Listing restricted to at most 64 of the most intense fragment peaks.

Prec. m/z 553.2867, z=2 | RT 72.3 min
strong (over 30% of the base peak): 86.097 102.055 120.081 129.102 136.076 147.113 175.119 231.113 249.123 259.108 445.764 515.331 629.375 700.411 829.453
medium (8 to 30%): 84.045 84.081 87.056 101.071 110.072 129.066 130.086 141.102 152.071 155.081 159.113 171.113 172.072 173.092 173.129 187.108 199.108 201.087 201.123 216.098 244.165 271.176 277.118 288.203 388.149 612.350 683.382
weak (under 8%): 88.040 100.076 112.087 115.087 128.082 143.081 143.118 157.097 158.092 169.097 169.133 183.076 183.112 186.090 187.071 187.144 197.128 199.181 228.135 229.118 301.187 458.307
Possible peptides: {"EFEANGGIIR": 0.99}
Monoisotopic mass: 1104.5564 Da
Precursor mass error: +2.2 ppm
From protein: Gamma-glutamyltranspeptidase 1 (C53D5.5, Q9N5V4)
Organism: Caenorhabditis elegans
What each peak is: 175.119 y1; 288.203 y2; 458.307 y4; 515.331 y5; 629.375 y6; 700.411 y7; 829.453 y8; 277.118 b2; 158.092 y1-NH3; 271.176 y2-NH3; 612.350 y6-NH3; 683.382 y7-NH3; 259.108 b2-H2O; 388.149 b3-H2O; 102.055 a1; 249.123 a2; 143.118 internal-GI-CO; 171.113 internal-GI; 172.072 internal-NG; 173.092 internal-EA-CO; 183.076 internal-EA-H2O; 201.087 internal-EA; 228.135 internal-GGI; 84.045 immonium E-H2O; 86.097 immonium L/I; 87.056 immonium N; 112.087 immonium R-NH3; 120.081 immonium F

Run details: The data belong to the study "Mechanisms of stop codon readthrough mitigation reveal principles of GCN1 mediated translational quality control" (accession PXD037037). Species listed for the study: Caenorhabditis elegans and Homo sapiens. Proteolysis was carried out with trypsin. Fragmentation was carried out by HCD, with Q Exactive HF as the instrument.